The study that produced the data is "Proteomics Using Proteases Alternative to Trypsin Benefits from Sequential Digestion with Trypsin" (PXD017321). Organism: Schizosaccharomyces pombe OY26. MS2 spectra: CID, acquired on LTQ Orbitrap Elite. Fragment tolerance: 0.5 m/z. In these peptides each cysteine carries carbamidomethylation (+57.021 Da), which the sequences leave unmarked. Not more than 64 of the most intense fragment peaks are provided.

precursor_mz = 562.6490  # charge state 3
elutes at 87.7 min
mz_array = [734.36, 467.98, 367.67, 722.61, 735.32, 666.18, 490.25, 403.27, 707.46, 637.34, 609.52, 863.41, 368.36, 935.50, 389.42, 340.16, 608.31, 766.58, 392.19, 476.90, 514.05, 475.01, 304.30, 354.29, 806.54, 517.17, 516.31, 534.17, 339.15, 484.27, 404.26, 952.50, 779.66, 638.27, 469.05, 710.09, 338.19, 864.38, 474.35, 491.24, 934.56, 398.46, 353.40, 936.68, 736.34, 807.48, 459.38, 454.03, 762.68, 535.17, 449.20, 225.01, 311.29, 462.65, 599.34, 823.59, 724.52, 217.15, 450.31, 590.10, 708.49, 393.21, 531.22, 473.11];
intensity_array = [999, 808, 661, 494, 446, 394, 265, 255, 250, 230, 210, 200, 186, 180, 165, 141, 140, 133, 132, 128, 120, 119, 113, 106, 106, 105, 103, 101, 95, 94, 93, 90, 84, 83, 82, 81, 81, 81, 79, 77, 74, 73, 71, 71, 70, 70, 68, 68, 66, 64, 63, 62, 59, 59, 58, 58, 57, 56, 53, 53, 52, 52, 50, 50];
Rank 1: QNLLRVVEPFSRVE (0.99)
Molecular formula: C75H124N22O22
Mass error: -0.5 ppm
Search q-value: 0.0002
Source protein: Probable 26S proteasome regulatory subunit rpn6 (rpn6, Q9P7S2)
Location: 331-344
Observed mass: 1684.925 Da
Order taken from the database: R12-E14
Fragment annotation:
403.27 → y3
490.25 → y4
637.34 → y5
734.36 → y6
367.67 → y6²⁺
863.41 → y7
531.22 → y9²⁺
609.52 → y10²⁺
666.18 → y11²⁺
722.61 → y12²⁺
779.66 → y13²⁺
724.52 → b6
823.59 → b7
952.50 → b8
476.90 → b8²⁺
225.01 → b2-H2O
338.19 → b3-H2O
339.15 → b3-NH3
608.31 → b5-NH3
707.46 → b6-NH3
934.56 → b8-H2O
467.98 → b8-H2O²⁺
516.31 → b9-H2O²⁺
404.26 → y3 13C
491.24 → y4 13C
638.27 → y5 13C
708.49 → b6-NH3 13C
735.32 → y6 13C
864.38 → y7 13C